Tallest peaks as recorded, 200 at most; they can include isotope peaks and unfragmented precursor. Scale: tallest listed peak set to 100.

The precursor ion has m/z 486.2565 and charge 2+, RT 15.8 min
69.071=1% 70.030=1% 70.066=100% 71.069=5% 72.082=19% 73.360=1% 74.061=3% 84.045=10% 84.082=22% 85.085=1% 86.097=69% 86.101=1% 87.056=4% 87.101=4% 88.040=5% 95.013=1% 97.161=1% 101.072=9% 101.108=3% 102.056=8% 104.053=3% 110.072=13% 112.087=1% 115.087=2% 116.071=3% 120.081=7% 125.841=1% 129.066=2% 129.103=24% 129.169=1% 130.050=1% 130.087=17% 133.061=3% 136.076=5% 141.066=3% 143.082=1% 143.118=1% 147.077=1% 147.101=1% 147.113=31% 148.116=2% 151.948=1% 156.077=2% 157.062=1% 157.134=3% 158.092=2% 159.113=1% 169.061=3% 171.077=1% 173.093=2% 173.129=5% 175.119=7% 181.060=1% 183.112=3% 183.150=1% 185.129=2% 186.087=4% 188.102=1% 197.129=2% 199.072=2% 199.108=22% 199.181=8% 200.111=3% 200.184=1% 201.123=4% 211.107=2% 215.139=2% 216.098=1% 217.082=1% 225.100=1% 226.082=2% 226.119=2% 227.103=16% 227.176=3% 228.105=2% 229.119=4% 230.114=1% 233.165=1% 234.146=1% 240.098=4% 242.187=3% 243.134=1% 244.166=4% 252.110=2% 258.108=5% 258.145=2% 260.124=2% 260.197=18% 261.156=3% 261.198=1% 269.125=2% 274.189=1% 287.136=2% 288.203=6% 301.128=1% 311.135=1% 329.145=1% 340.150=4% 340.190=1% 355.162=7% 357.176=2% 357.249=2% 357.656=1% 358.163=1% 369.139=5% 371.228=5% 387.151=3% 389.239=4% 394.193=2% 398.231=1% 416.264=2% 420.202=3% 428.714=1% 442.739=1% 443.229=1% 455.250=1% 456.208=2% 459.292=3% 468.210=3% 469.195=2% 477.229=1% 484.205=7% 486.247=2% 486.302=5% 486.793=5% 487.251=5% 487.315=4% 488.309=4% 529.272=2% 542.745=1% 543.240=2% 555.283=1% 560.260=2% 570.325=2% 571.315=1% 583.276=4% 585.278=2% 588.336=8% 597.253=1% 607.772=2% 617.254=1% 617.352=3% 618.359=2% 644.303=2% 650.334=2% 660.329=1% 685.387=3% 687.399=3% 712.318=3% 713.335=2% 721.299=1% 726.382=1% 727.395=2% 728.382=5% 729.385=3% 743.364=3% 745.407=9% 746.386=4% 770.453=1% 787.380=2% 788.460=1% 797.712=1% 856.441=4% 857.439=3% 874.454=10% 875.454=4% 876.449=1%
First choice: PEQEVELK
Probability correct: 99%
Mods: none; Theoretical neutral mass: 970.4971 Da; Bonds covered: 7 of 7; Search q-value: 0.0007; Measured neutral mass: 970.498 Da; Stretches of unproven order: none
Assigned peaks: 70.066: P immonium; 86.097: L/I immonium; 147.113: y1; 129.103: y1-H2O; 84.082: K-NH3 immonium; 199.108: a2; 72.082: V immonium; 260.197: y2; 130.087: y1-NH3; 227.103: b2; 874.454: y7; 84.045: E-H2O immonium; 745.407: y6; 101.072: Q immonium; 102.056: E immonium; 355.162: b3; 484.205: b4; 258.108: internal-EQ; 71.069: P immonium+i; 371.228: y3-H2O; 728.382: y6-NH3; 369.139: internal-EQE-H2O; 856.441: y7-H2O; 488.309: y4; 87.101: L/I immonium+i; 389.239: y3; 229.119: internal-EV; 240.098: internal-EQ-H2O; 583.276: b5; 875.454: y7+i; 340.150: internal-EVE-H2O; 201.123: internal-EV-CO; 729.385: y6-NH3+i; 242.187: y2-H2O; 857.439: y7-H2O+i; 617.352: y5; 387.151: internal-EQE; 200.111: a2+i; 712.318: b6; 101.108: K immonium; 357.176: internal-QEV; 228.105: b2+i; 215.139: internal-EL-CO; 727.395: y6-H2O; 148.116: y1+i; 618.359: y5+i; 211.107: internal-EV-H2O; 456.208: a4; 243.134: internal-EL; 358.163: internal-EVE; 261.198: y2+i; 85.085: K-NH3 immonium+i; 230.114: internal-EQ-CO

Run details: Cleavage enzyme: trypsin. Frag. method: HCD.